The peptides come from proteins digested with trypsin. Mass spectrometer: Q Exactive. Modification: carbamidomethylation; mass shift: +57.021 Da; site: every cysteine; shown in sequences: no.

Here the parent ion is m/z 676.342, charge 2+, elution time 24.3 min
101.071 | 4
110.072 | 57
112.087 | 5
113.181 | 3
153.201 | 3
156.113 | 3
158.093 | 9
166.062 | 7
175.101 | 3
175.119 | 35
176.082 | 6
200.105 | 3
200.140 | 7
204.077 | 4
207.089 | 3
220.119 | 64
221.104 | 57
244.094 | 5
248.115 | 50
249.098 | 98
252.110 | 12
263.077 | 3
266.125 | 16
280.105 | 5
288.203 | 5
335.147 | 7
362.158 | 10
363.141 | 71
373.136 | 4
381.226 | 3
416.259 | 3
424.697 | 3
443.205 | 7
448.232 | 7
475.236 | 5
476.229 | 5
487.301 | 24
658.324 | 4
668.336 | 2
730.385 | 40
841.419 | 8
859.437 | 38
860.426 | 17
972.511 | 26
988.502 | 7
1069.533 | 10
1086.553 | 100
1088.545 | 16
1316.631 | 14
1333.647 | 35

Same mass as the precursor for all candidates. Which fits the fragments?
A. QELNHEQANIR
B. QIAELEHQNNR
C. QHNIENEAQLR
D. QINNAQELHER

C, that is, QHNIENEAQLR.

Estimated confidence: 0.99
Assignments: [(101.071, "a1"), (110.072, "imm H"), (112.087, "imm R-NH3"), (158.093, "y1-NH3"), (175.119, "y1"), (200.105, "int(AQ)"), (244.094, "int(EN)"), (248.115, "b2-H2O"), (249.098, "b2-NH3"), (252.110, "int(HN)"), (266.125, "b2"), (288.203, "y2"), (362.158, "b3-H2O"), (363.141, "b3-NH3"), (373.136, "int(ENE)"), (416.259, "y3"), (476.229, "b4-NH3"), (487.301, "y4"), (730.385, "y6"), (841.419, "y7-H2O"), (859.437, "y7"), (972.511, "y8"), (1069.533, "y9-NH3"), (1086.553, "y9")]